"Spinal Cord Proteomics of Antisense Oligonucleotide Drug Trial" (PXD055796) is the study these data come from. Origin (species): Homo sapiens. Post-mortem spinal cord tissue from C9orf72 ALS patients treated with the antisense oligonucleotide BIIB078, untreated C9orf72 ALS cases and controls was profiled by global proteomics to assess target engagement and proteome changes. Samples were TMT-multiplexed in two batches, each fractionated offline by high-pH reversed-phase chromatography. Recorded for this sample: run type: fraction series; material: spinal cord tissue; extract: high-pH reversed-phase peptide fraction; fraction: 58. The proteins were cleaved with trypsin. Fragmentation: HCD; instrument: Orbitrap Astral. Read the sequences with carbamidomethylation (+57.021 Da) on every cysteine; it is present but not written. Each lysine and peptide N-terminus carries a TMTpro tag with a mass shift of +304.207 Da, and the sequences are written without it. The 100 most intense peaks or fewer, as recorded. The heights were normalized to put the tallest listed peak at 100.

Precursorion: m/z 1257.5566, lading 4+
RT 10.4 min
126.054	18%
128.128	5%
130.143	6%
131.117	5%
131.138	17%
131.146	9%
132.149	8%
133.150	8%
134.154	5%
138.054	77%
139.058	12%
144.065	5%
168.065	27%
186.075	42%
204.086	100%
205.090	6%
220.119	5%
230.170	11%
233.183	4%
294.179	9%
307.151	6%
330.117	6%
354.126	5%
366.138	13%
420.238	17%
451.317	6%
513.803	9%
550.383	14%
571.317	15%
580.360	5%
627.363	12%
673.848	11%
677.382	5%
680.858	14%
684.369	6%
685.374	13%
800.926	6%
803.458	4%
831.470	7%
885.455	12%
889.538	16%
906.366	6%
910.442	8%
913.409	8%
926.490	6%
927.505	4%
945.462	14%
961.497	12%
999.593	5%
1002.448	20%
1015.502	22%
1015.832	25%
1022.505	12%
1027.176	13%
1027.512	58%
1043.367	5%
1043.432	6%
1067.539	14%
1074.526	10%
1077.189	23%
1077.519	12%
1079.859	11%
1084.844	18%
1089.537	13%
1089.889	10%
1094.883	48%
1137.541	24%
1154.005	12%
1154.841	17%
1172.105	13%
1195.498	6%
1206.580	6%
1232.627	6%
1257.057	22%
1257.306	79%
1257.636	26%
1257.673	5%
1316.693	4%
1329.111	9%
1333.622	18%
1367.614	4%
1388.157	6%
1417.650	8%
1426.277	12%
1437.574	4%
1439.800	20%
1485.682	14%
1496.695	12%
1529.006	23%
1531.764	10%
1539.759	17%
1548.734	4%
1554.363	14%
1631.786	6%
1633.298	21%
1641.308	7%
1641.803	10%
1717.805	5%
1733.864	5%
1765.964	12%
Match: DGSIVIHNLDYSDN[Glycan:HexNAc4Hex7]GTFTCDVK via the M+2 peak
Certainty: fairly high
Also possible: none in contention
Modifications: an N-glycan of composition HexNAc4Hex7 on N14
Chemical formula: C195[13C]14H332N34[15N]4O100S
Intensity explained: 40%
Backbone bonds with an ion: 9 of 21
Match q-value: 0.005
Source protein: Myelin protein P0 (MPZ, P25189)
Assignments: 204.086 (HexNAc), 1257.306 (p 4+ isotope), 138.054 (HexNAc fragment), 186.075 (HexNAc-H2O), 168.065 (HexNAc-2H2O), 1257.057 (p 4+), 1539.759 (Y0 2+), 131.138 (tag reporter), 420.238 (b1), 889.538 (b6), 550.383 (y2), 366.138 (HexHexNAc), 627.363 (b9 2+), 139.058 (HexNAc fragment isotope), 1641.803 (Y1 2+ isotope), 131.146 (tag reporter), 513.803 (b7 2+), 133.150 (tag reporter), 132.149 (tag reporter), 913.409 (y13 2+), 1641.308 (Y1 2+), 451.317 (y1), 205.090 (HexNAc isotope), 130.143 (tag reporter), 800.926 (b12-H2O 2+), 926.490 (y5), 1733.864 (b13), 134.154 (tag reporter), 144.065 (HexNAc fragment), 677.382 (b4), 128.128 (tag reporter)